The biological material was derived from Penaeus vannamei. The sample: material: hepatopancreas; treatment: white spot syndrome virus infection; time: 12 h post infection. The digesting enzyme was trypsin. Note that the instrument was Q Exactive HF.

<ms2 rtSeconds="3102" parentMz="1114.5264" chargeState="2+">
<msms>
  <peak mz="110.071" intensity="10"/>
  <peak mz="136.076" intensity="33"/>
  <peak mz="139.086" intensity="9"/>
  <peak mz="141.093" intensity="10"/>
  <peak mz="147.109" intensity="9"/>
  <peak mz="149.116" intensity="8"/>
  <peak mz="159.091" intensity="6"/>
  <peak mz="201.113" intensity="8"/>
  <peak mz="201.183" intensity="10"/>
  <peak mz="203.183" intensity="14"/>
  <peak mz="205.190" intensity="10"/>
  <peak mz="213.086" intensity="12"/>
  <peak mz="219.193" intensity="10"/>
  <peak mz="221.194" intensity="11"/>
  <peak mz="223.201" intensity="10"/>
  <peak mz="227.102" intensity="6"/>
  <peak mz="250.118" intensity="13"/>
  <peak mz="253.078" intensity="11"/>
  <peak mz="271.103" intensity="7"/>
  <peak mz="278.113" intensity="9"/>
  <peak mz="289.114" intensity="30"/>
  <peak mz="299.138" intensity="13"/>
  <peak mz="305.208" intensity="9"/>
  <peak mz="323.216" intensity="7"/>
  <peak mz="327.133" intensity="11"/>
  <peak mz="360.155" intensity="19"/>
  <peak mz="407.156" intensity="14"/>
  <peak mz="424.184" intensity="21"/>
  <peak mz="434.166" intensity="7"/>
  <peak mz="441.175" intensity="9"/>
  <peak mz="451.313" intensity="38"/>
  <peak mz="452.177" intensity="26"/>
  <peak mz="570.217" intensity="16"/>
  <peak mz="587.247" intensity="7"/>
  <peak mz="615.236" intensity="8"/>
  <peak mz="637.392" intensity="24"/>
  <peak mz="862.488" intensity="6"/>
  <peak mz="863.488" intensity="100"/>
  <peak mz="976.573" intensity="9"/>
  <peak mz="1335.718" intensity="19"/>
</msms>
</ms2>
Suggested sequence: SSNYYYDPDFIPEWK[+304.2054] (near certain)
Modified residues: an iTRAQ 8-plex tag on K15
Formula: C99[13C]7H142N21[15N]O31
Theoretical neutral mass: 2227.0417 Da
Intensity explained: 70%
Bonds covered: 8 of 14
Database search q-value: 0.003
Source protein: Protein mesh (C7M84_003489, A0A423TMW9)
Residues: 824-838
Residues the ladder does not order: S1-N3, Y6-D7, P8-F10, P12-E13
Fragment annotation:
ion	m/z
y1	451.313
y2	637.392
y4	863.488
y5	976.573
y8	1335.718
b3	289.114
b4	452.177
b5	615.236
b3-H2O	271.103
b4-H2O	434.166
a4	424.184
a5	587.247
internal-DP	213.086
internal-PE	227.102
internal-NY-CO	250.118
internal-NY	278.113
internal-YY-CO	299.138
internal-YY	327.133
internal-PDF	360.155
internal-NYY	441.175
imm. Y	136.076
imm. W	159.091